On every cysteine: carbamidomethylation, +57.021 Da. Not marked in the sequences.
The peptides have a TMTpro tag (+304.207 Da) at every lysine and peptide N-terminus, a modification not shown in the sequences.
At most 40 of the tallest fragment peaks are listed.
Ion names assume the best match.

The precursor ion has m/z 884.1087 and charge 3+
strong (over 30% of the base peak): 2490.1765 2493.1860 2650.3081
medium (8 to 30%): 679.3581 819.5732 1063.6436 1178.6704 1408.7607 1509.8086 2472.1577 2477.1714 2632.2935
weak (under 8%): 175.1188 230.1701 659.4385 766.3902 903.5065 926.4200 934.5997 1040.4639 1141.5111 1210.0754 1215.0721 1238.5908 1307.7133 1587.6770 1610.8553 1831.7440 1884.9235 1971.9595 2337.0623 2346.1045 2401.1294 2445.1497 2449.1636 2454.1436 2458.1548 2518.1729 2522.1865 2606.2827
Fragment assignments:
ion	m/z
parent	2650.3081
y(4)	819.5732
y(6)	1063.6436
y(9)	1408.7607
b(4)	679.3581
y(10)	1509.8086
y(7)	1178.6704
y(1)	175.1188
b(5)	766.3902
y(8)	1307.7133
y(14)	1971.9595
y(11)	1610.8553
y(5)	934.5997
b(8)	1141.5111
b(7)	1040.4639
b(6)	926.4200
b(12)	1587.6770
y(13)	1884.9235
b(14)	1831.7440
Leading candidate: GSTESCNTTTEDEDLKVR (99%)
Mods: only the fixed ones
Formula: C95[13C]14H182N26[15N]4O43S
Mass error: -0.2 ppm
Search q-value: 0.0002
Protein: Calcium/calmodulin-dependent protein kinase type II subunit gamma (Camk2g, P11730)
Residues: 378-395
Organism: Rattus norvegicus
Stretches of unproven order: G1-E4, L15-V17

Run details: The sample originates from Rattus norvegicus. The digest was prepared with trypsin. Analysis was carried out on Q Exactive HF.